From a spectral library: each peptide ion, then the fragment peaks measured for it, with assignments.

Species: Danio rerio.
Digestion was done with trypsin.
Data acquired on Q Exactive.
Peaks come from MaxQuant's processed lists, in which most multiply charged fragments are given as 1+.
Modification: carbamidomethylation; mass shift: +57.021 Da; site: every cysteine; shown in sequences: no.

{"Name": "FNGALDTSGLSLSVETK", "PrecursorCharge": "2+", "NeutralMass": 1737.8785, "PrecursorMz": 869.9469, "Mz": [1236.631, 319.140, 120.081, 1020.555, 1349.715, 345.155, 1121.604, 933.526, 262.118, 763.419, 563.302, 243.109, 136.076, 390.177, 1072.599, 248.161, 359.192, 1477.767, 362.182, 377.202, 552.276, 476.271, 373.149, 129.102, 217.097, 147.113, 676.387, 175.119, 301.129, 110.072, 245.092, 458.236, 665.357, 1218.611, 876.503, 1420.731, 242.150, 172.071, 356.193, 372.164, 187.144, 486.234, 130.087, 971.500, 339.168, 201.123, 229.118, 230.150, 102.055, 656.314, 600.274, 475.265, 860.935, 1331.686, 234.124, 357.177, 368.157, 915.502, 187.108, 131.118, 405.208, 129.066, 101.071, 215.138, 1185.668, 441.213, 517.240, 226.082, 274.119, 291.166, 204.134, 185.128, 239.114, 213.087, 543.232, 302.113, 215.113, 471.219, 185.163, 769.411, 198.088, 1103.571, 197.128, 1332.730, 165.102, 226.119, 208.071, 662.344, 1167.561, 456.205, 436.183, 442.170, 503.258, 175.087, 745.407, 171.113, 572.283, 249.090, 852.426, 157.134], "rel": [100, 95, 92, 68, 65, 60, 58, 56, 56, 53, 48, 37, 35, 31, 30, 29, 28, 25, 23, 22, 22, 21, 21, 21, 20, 19, 18, 17, 16, 15, 15, 15, 14, 13, 13, 13, 12, 12, 12, 11, 9, 9, 9, 9, 9, 8, 8, 7, 7, 7, 7, 7, 7, 6, 6, 6, 6, 6, 6, 5, 5, 5, 5, 5, 5, 5, 5, 5, 5, 5, 4, 4, 4, 4, 4, 4, 4, 4, 4, 4, 4, 4, 4, 4, 4, 4, 4, 4, 4, 3, 3, 3, 3, 3, 3, 3, 3, 3, 3, 3], "ion": ["y12+", "b3+", "immonium F", "y10+", "y13+", "", "y11+", "y9+", "b2+", "y7+", "y5+", "internal NGA", "", "b4+", "", "y2+", "y3-H2O+", "y15+", "a4+", "y3+", "", "y4+", "b4-NH3+", "y1-H2O+", "", "y1+", "y6+", "", "b3-H2O+", "", "b2-NH3+", "", "", "y12-H2O+", "y8+", "", "internal GAL", "internal NG", "internal NGAL", "b4-H2O+", "", "b5-NH3+", "y1-NH3+", "", "", "internal LS", "internal LD", "y2-H2O+", "immonium E", "", "b6-H2O+", "a5+", "precursor-H2O++", "", "a2+", "internal GALD", "", "", "internal SV", "", "", "internal GA", "internal GA-CO", "", "", "", "", "", "", "", "", "internal AL", "", "", "", "b3-NH3+", "", "", "", "", "", "", "", "", "", "", "", "", "", "", "", "", "b5+", "", "y7-H2O+", "internal GL", "", "", "", "internal AL-CO"]}
ID confidence: 0.99

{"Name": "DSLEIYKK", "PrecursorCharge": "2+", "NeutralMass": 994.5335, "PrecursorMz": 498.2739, "Mz": [129.102, 680.397, 136.076, 147.113, 175.071, 793.481, 182.081, 292.165, 120.081, 785.461, 551.354, 173.128, 203.066, 130.086, 895.458, 298.140, 275.208, 243.133, 438.271, 215.139, 714.389, 808.425, 110.071, 995.536, 201.123, 213.033, 159.113, 165.055, 102.055, 813.452, 880.511, 662.388, 207.112, 130.050, 101.071, 227.139, 270.145, 445.191, 197.128, 187.109, 183.112, 249.159, 157.060, 152.070, 316.150, 174.055, 697.386, 175.119, 185.055, 356.217, 686.391, 187.144, 760.427, 129.066, 143.081, 217.082, 226.118, 169.097, 244.164, 115.087, 235.108, 189.087, 141.102, 159.077, 157.134, 244.093, 234.123, 128.070, 331.697, 115.050, 171.077, 244.133, 155.081, 119.049, 200.139, 143.117, 133.061, 156.077, 127.087, 427.184, 234.144, 216.097, 185.092, 240.135, 146.060, 742.334, 696.379, 171.113, 185.165, 100.076, 349.194, 162.054, 141.066, 112.087, 158.092, 186.123, 197.092, 584.316, 489.770, 113.071], "rel": [100, 62, 56, 52, 49, 46, 33, 33, 33, 31, 31, 30, 30, 30, 29, 28, 28, 26, 25, 24, 23, 22, 20, 19, 19, 17, 16, 15, 14, 14, 13, 13, 12, 12, 11, 11, 9, 9, 9, 8, 8, 8, 7, 7, 7, 7, 6, 6, 6, 6, 6, 6, 6, 6, 5, 5, 5, 5, 5, 5, 5, 5, 5, 5, 5, 5, 5, 4, 4, 4, 4, 4, 4, 4, 4, 4, 4, 4, 4, 4, 4, 4, 3, 3, 3, 3, 3, 3, 3, 3, 3, 3, 3, 3, 3, 3, 3, 3, 3, 3], "ion": ["y1-H2O+", "y5+", "immonium Y", "y1+", "a2+", "y6+", "", "", "", "", "y4+", "", "b2+", "y1-NH3+", "", "b3-H2O+", "y2+", "", "y3+", "", "", "", "", "precursor+", "", "", "", "", "immonium E", "", "y7+", "y5-H2O+", "", "", "", "", "", "b4+", "", "", "", "", "", "", "b3+", "", "", "", "b2-H2O+", "internal LEI", "", "", "", "", "", "", "", "", "", "", "", "", "", "", "", "", "", "", "y5-H2O++", "", "", "", "", "", "", "", "", "", "", "b4-H2O+", "", "", "", "", "", "", "", "", "", "", "", "", "", "", "", "", "", "", "", ""]}
ID confidence: 0.99

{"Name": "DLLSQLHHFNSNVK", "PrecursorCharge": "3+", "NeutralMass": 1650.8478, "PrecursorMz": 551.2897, "Mz": [201.123, 1310.659, 1423.743, 129.102, 120.081, 229.118, 845.424, 110.072, 136.076, 147.113, 982.485, 157.133, 102.055, 130.086, 1205.603, 101.071, 183.113, 708.367, 214.101, 216.098, 243.095, 1406.728, 199.180, 304.130, 175.119, 1178.564, 185.129, 579.324, 1095.573, 141.102, 215.139, 745.419, 588.349, 322.139, 664.333, 243.133, 371.190, 296.056, 217.082, 207.113, 340.148, 180.063, 688.407, 329.182, 246.181, 129.066, 185.165, 647.320, 437.206, 251.149, 561.301, 533.248, 173.129, 213.160, 201.087, 311.172, 858.506, 600.345, 156.102, 773.428, 204.134, 197.089, 159.092, 705.898, 183.149, 330.128, 219.148, 187.108, 622.331, 173.092, 275.127, 169.134, 1536.698, 143.118, 875.469, 171.113, 325.083, 1161.548, 199.071, 242.150, 368.143, 185.092, 494.235, 716.376, 862.470, 690.350, 197.128, 687.408, 202.083, 155.082, 227.176, 447.253, 169.097, 187.144, 184.097, 639.323, 466.242, 1065.487, 171.076, 1095.558], "rel": [100, 41, 37, 29, 28, 27, 22, 22, 20, 20, 19, 16, 14, 13, 11, 11, 10, 10, 9, 9, 9, 8, 8, 7, 7, 6, 6, 6, 6, 6, 6, 5, 5, 5, 5, 5, 5, 5, 5, 5, 5, 4, 4, 4, 4, 4, 4, 4, 4, 4, 4, 4, 4, 4, 4, 4, 3, 3, 3, 3, 3, 3, 3, 3, 3, 3, 3, 3, 3, 3, 3, 3, 3, 3, 3, 3, 3, 3, 3, 3, 3, 2, 2, 2, 2, 2, 2, 2, 2, 2, 2, 2, 2, 2, 2, 2, 2, 2, 2, 2], "ion": ["a2+", "y11+", "y12+", "y1-H2O+", "immonium F", "b2+", "y7+", "immonium H", "", "y1+", "y8+", "", "", "y1-NH3+", "b10+", "immonium Q", "", "y6+", "", "internal SQ", "", "y12-NH3+", "internal LL-CO", "", "", "", "", "", "y9+", "", "", "", "", "", "", "", "", "", "", "", "", "", "", "internal LSQ", "y2+", "", "", "y11-NH3++", "", "internal LH", "y5+", "", "", "", "", "internal LSQ-H2O", "", "", "", "", "", "", "", "", "", "", "", "", "", "", "internal HH", "", "", "", "", "", "", "", "", "internal QL", "", "", "", "", "", "y6-H2O+", "", "", "internal NS", "", "internal LL", "y4+", "", "", "", "", "internal SQLH", "", "", ""]}
ID confidence: 0.99

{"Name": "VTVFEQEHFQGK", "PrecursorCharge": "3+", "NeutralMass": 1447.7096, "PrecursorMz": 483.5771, "Mz": [173.128, 120.081, 1149.526, 201.124, 219.149, 147.113, 129.103, 136.075, 128.107, 204.134, 183.113, 492.729, 1002.458, 130.087, 371.265, 203.102, 249.122, 325.186, 616.321, 247.144, 745.357, 282.182, 332.190, 479.256, 110.072, 183.149, 873.422, 277.119, 842.394, 1003.437, 501.735, 231.096, 155.117, 169.097, 102.056, 506.763, 143.118, 671.291, 101.071, 315.164, 428.706, 168.142, 638.809, 186.123, 624.798, 293.634, 185.093, 211.143, 122.698, 201.844, 737.390, 100.615], "rel": [100, 71, 70, 55, 31, 30, 30, 29, 26, 24, 22, 21, 18, 18, 18, 16, 15, 15, 15, 14, 13, 13, 13, 13, 12, 11, 11, 11, 11, 11, 11, 10, 10, 10, 9, 9, 9, 8, 8, 8, 7, 7, 7, 6, 6, 6, 6, 6, 5, 5, 5, 5], "ion": ["a2+", "immonium F", "y9+", "b2+", "internal VF-CO", "y1+", "y1-H2O+", "", "", "y2+", "b2-H2O+", "y8-H2O++", "y8+", "y1-NH3+", "", "", "internal FE-CO", "", "y5+", "internal VF", "y6+", "b3-H2O+", "y3+", "y4+", "immonium H", "", "y7+", "internal FE", "", "", "y8++", "", "", "", "immonium E", "", "", "", "immonium Q", "y3-NH3+", "y7-NH3++", "", "", "y2-H2O+", "y10++", "", "", "", "", "", "", ""]}
ID confidence: 0.99

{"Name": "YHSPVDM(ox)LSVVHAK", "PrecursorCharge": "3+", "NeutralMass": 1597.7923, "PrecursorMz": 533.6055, "Mz": [136.076, 640.376, 301.129, 110.071, 120.081, 147.113, 215.139, 129.102, 130.086, 355.208, 388.162, 197.128, 175.119, 201.123, 846.350, 218.150, 553.344, 782.346, 102.055, 824.416, 699.310, 804.381, 525.267, 185.165, 454.280, 166.062, 209.103, 173.128, 350.152, 187.107, 101.072, 1534.794, 233.165, 187.143, 169.097, 243.134, 489.276, 152.070, 159.076, 284.102, 273.134, 229.117, 187.071, 395.202, 129.066, 143.118, 968.565, 638.348, 263.070, 494.269, 239.095, 560.308, 584.287, 411.187, 237.133, 171.076, 753.467, 141.066, 423.235, 157.097, 681.302, 244.165, 157.133, 169.133, 171.113, 186.123, 207.113, 225.098, 458.243, 225.123, 159.113, 249.123, 278.647, 228.134, 346.209, 618.333, 213.160, 141.102, 183.113, 199.180, 660.333, 284.159, 189.087, 308.170, 212.102, 847.342, 199.071, 823.393, 171.149, 370.150, 225.043, 329.182, 303.177, 469.273, 182.045, 632.294, 185.129, 509.272, 409.680, 524.265], "rel": [100, 68, 68, 67, 56, 51, 47, 42, 32, 31, 30, 30, 29, 28, 27, 27, 27, 25, 25, 23, 23, 22, 19, 17, 17, 16, 16, 16, 15, 15, 15, 14, 14, 14, 14, 13, 13, 13, 13, 12, 12, 12, 12, 12, 11, 11, 11, 11, 10, 10, 10, 10, 10, 10, 10, 10, 10, 9, 9, 9, 9, 9, 9, 9, 9, 9, 9, 9, 9, 8, 8, 8, 8, 8, 8, 8, 7, 7, 7, 7, 7, 7, 7, 7, 7, 7, 7, 7, 7, 7, 7, 6, 6, 6, 6, 6, 6, 6, 6, 6], "ion": ["immonium Y", "y6+", "b2+", "immonium H", "", "y1+", "", "y1-H2O+", "y1-NH3+", "y3+", "b3+", "", "", "y2-NH3+", "b7+", "y2+", "y5+", "b7-CH4SO+", "", "", "b6+", "", "", "", "y4+", "", "", "", "", "", "", "", "", "", "", "", "", "", "", "", "a2+", "", "", "", "", "", "", "", "", "", "", "", "b5+", "", "", "", "y7+", "", "internal SVVH", "", "b6-H2O+", "", "", "", "", "", "", "", "", "", "", "", "", "", "", "", "", "", "", "", "", "internal SPV", "", "internal VHA", "", "", "", "", "", "b3-H2O+", "", "", "", "", "", "", "", "", "", ""]}
ID confidence: 0.99

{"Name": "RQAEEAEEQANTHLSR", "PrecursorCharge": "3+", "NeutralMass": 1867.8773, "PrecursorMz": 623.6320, "Mz": [1868.881, 814.367, 1851.860, 798.421, 685.325, 943.411, 727.383, 102.055, 614.284, 512.293, 613.342, 375.234, 1833.846, 262.151, 926.483, 101.071, 485.246, 909.457, 110.072, 1055.522, 1142.506, 781.397, 175.119, 909.449, 1071.470, 1037.514, 1020.480, 786.373, 241.081, 240.098, 259.092, 657.331, 915.416, 710.358, 201.087, 129.066, 258.109, 1815.826, 356.205, 129.102, 586.296, 147.076, 157.108, 454.740, 216.097, 892.434, 1357.596, 1494.649, 1038.500, 307.648, 1476.645, 916.406, 463.205, 463.747, 1808.835, 536.238, 446.228, 597.265, 147.113, 1607.735, 251.150, 1043.471, 285.167, 355.685, 1256.541, 312.120, 1114.504, 709.376, 173.092, 796.353, 1053.444, 130.050, 200.103, 330.129, 1148.542, 186.088, 369.140, 1448.644, 780.405, 892.422, 925.397, 183.076, 239.115, 130.086, 738.359, 112.087, 1021.464, 502.232, 199.181, 566.765, 155.081, 848.880, 667.318, 611.631, 679.304, 115.087, 480.720, 167.092, 298.168, 668.303], "rel": [100, 63, 61, 52, 48, 44, 41, 39, 34, 32, 20, 19, 18, 17, 16, 14, 12, 10, 10, 10, 10, 10, 10, 9, 8, 8, 7, 7, 7, 7, 6, 6, 5, 5, 5, 5, 5, 4, 4, 4, 4, 3, 3, 3, 3, 3, 3, 3, 3, 3, 3, 3, 3, 3, 2, 2, 2, 2, 2, 2, 2, 2, 2, 2, 2, 2, 2, 2, 2, 2, 2, 2, 2, 2, 2, 2, 2, 2, 2, 2, 2, 1, 1, 1, 1, 1, 1, 1, 1, 1, 1, 1, 1, 1, 1, 1, 1, 1, 1, 1], "ion": ["precursor+", "b7+", "", "y7+", "b6+", "b8+", "y6+", "immonium E", "b5+", "y4+", "y5+", "y3+", "", "y2+", "y8+", "immonium Q", "b4+", "y8-NH3+", "immonium H", "y9+", "b10+", "y7-NH3+", "y1+", "", "b9+", "y9-H2O+", "", "a7+", "internal EE-H2O", "internal EQ-H2O", "internal EE", "a6+", "a8+", "y6-NH3+", "internal AE", "", "internal EQ", "", "b3+", "", "a5+", "", "y1-H2O+", "y8-H2O++", "internal NT", "", "b12+", "b13+", "y9-NH3+", "b5++", "b13-H2O+", "", "b8-H2O++", "y8++", "", "b9++", "", "b5-NH3+", "", "b14+", "internal HL", "a9+", "b2+", "y6-NH3++", "b11+", "internal AEE-H2O", "a10+", "y6-H2O+", "internal AE-CO", "b7-H2O+", "", "", "internal QA", "internal AEE", "", "internal AN", "", "", "y7-H2O+", "", "b8-H2O+", "internal AE-H2O", "internal TH", "", "", "immonium R-NH3", "", "", "", "", "", "", "b6-H2O+", "", "b12++", "", "", "", "y5-H2O++", "b6-NH3+"]}
ID confidence: 0.99